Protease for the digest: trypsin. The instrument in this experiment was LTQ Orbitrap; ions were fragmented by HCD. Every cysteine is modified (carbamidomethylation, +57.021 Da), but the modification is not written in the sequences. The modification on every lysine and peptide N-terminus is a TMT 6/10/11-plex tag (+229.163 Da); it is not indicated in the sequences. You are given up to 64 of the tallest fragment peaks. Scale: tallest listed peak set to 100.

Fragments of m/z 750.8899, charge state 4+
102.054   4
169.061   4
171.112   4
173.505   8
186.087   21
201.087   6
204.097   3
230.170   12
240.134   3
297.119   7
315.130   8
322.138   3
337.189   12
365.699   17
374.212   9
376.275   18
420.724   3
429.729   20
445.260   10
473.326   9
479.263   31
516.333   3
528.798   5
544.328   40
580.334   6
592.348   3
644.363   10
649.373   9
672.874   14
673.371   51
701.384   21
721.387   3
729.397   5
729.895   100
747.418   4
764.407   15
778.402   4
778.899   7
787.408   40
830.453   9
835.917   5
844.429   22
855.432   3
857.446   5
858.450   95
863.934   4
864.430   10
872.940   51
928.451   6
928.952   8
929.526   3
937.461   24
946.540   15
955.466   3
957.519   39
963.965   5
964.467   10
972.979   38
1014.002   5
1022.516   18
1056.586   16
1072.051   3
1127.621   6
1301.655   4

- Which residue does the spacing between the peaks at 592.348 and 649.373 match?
  The match is glycine (G): gap 57.025, residue mass 57.021.

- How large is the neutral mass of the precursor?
  2999.530 Da, found by subtracting 1.00728 from the m/z and multiplying the difference by 4.

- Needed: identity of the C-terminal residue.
  Lysine, K.

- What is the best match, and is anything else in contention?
  ASGVEGQVVAEGNDGGGGAGRPSLGSEK [99%]

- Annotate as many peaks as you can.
  729.895 → y14^2
858.450 → b7
872.940 → y17^2
673.371 → b5
787.408 → y15^2
544.328 → b4
957.519 → b8
972.979 → y19^2
937.461 → y18^2
844.429 → y16^2
701.384 → y13^2
186.087 → internal GQ
376.275 → y1
1022.516 → y20^2
1056.586 → b9
946.540 → y7
672.874 → y12^2
230.170 → intact tag
445.260 → b3
964.467 → y19-17^2
644.363 → y11^2
864.430 → y17-17^2
830.453 → a7
649.373 → y4
928.952 → y18-17^2
315.130 → internal EGQ
297.119 → internal EGQ-18
778.899 → y15-17^2
1127.621 → b10
928.451 → y18-18^2
580.334 → y9^2
201.087 → internal AE
1014.002 → y20-17^2
835.917 → y16-17^2
171.112 → internal VA
102.054 → Imm-E
778.402 → y15-18^2
863.934 → y17-18^2
516.333 → a4
929.526 → a8
1072.051 → y21^2
721.387 → y14-17^2
592.348 → y3

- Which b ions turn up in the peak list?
  b3, b4, b5, b7, b8, b9 and b10.